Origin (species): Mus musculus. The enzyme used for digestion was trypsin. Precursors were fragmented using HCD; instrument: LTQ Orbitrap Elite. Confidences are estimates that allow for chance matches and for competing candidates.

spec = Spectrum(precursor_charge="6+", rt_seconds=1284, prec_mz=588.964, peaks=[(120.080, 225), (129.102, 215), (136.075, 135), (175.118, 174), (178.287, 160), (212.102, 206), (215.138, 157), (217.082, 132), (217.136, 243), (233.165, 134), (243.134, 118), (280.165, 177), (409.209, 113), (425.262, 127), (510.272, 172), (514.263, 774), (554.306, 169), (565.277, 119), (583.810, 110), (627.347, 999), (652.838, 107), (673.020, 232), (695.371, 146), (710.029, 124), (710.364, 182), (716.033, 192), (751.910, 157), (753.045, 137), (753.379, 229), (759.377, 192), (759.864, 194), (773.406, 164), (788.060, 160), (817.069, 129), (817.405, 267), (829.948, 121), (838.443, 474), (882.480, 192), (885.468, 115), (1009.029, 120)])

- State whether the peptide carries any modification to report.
  No modifications to list.

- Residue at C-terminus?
  Arginine, symbol R.

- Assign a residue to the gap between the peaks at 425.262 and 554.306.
  gap=129.044; residue=glutamate (E); residue mass=129.043

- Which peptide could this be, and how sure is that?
  IREDLPNLESSEETEQINKHFHNTLEHLR [0.99]

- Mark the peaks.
  120.080 (Imm-F), 175.118 (y1), 212.102 (int. PN), 215.138 (int. TL), 217.082 (int. ES), 243.134 (int. LE), 425.262 (y3), 510.272 (y8^2), 514.263 (b4), 554.306 (y4), 583.810 (y9^2), 627.347 (b5), 673.020 (y16^3), 716.033 (y17^3), 773.406 (y12^2), 788.060 (y19^3), 817.069 (y20^3), 817.405 (y20^3 isotope), 829.948 (y13^2), 838.443 (b7), 882.480 (y7), 885.468 (y14-NH3^2), 1009.029 (y16^2)

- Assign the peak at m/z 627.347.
  Ion: b5. m/z: 627.347. Corresponds to the first 5 residues (IREDL), charge 1+.

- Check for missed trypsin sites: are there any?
  Count: 2. Location: after R2 and K19.

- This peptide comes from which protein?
  Vacuolar protein sorting-associated protein 35 (Vps35, Q9EQH3), residues 750 to 778.